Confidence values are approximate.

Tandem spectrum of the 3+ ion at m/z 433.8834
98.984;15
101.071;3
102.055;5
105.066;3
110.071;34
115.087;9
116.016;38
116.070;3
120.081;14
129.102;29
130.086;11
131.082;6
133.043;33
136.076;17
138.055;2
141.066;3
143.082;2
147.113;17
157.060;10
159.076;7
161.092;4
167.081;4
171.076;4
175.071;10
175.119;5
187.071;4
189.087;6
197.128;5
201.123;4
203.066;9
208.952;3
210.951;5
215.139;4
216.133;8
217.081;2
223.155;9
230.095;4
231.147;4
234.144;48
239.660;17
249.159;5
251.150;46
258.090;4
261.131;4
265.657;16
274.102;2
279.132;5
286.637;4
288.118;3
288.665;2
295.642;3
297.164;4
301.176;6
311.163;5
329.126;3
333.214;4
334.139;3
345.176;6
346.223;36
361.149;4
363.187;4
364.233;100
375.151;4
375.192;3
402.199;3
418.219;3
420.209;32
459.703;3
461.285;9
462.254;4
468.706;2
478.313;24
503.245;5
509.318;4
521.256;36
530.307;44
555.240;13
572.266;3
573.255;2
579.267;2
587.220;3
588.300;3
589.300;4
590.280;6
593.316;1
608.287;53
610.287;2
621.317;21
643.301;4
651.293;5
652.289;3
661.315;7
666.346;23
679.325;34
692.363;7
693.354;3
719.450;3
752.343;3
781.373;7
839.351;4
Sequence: HLIPC[+57.0215]ASTGESK (99%)
Modified residues: carbamidomethylation on C5 | Elemental formula: C54H90N16O19S | Calculated monoisotopic mass: 1298.6289 Da | Cleavages seen: 10 of 11 | Neutral mass: 1298.628 Da | Order not shown by the fragments: H1-L2
Peak labels: Imm-E 102.06; Imm-H 110.07; y1-H2O 129.10; y1-NH3 130.09; int AS-CO 131.08; Imm-C(cam) 133.04; int AS-H2O 141.07; y1 147.11; int AS 159.08; int ST-CO 161.09; int ST-H2O 171.08; int GE 187.07; int ST 189.09; y2-H2O 216.13; int ES 217.08; a2 223.16; int PC[+57.0215]-CO 230.10; b4^2 231.15; y2 234.14; b2 251.15; int PC[+57.0215] 258.09; y5^2 261.13; int GES 274.10; int TGE 288.12; y6-H2O^2 295.64; b5^2 311.16; int PC[+57.0215]A 329.13; y3-H2O 345.18; b3-H2O 346.22; y3 363.19; b3 364.23; int STGE 375.15; y4-H2O 402.20; y4 420.21; y9-H2O^2 459.70; b4 461.29; y9^2 468.71; y5-H2O 503.25; y5 521.26; y6-H2O 590.28; y6 608.29; b5 621.32; y7-H2O 661.32; y7 679.33; y8 839.35
Likely co-fragmented peptide: SDGFEVSK [z=2] - b2 203.07; y3 333.21; y4 462.25; y6 666.35; y7 781.37

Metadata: The digest was prepared with trypsin. Source instrument: Q Exactive Plus.